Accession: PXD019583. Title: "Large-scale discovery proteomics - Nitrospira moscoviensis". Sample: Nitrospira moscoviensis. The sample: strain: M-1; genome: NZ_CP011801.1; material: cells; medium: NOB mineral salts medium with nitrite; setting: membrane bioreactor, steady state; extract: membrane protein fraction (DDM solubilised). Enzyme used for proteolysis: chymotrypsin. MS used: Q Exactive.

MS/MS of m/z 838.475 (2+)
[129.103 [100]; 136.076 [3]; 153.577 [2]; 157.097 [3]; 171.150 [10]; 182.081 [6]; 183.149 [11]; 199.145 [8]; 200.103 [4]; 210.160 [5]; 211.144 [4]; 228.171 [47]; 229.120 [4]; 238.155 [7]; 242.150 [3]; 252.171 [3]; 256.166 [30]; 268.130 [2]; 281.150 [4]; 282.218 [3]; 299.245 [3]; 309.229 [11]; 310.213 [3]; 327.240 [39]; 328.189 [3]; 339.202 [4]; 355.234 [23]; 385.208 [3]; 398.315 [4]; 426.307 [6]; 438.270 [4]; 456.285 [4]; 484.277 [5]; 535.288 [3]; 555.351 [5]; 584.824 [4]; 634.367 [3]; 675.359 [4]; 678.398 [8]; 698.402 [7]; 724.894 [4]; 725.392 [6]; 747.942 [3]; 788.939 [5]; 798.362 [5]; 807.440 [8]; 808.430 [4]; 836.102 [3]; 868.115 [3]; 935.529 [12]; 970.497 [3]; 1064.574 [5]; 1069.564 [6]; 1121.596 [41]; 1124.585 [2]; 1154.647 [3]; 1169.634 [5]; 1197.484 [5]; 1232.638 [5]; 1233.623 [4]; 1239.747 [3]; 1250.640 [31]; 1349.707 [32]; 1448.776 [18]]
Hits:
  VKVVEGEKERIQVY: very high
Calculated mass: 1674.9305 Da | Protein match: Large ribosomal subunit protein bL19 (rplS, A0A0K2GG95) | Residues: 29-42 | Taxon: Nitrospira moscoviensis | Neutral mass: 1674.935 Da | Termini: one end was not made by the enzyme | Stretches of unproven order: none
Marked peaks:
* 136.076 = Imm-Y
* 171.150 = internal-VV-28
* 182.081 = y1
* 199.145 = internal-VV
* 210.160 = b2-18
* 211.144 = b2-17
* 228.171 = b2
* 229.120 = internal-VE
* 242.150 = internal-IQ
* 281.150 = y2
* 299.245 = a3
* 309.229 = b3-18
* 310.213 = b3-17
* 327.240 = b3
* 328.189 = internal-VVE
* 385.208 = internal-VVEG
* 398.315 = a4
* 426.307 = b4
* 456.285 = internal-KVVE
* 555.351 = b5
* 634.367 = b11^2
* 675.359 = y11^2
* 678.398 = y5
* 698.402 = b12^2
* 724.894 = y12^2
* 725.392 = y12^2+i
* 747.942 = b13^2
* 788.939 = y13^2
* 807.440 = y6
* 935.529 = y7
* 1064.574 = y8
* 1121.596 = y9
* 1154.647 = b10
* 1232.638 = y10-18
* 1233.623 = y10-17
* 1250.640 = y10
* 1349.707 = y11
* 1448.776 = y12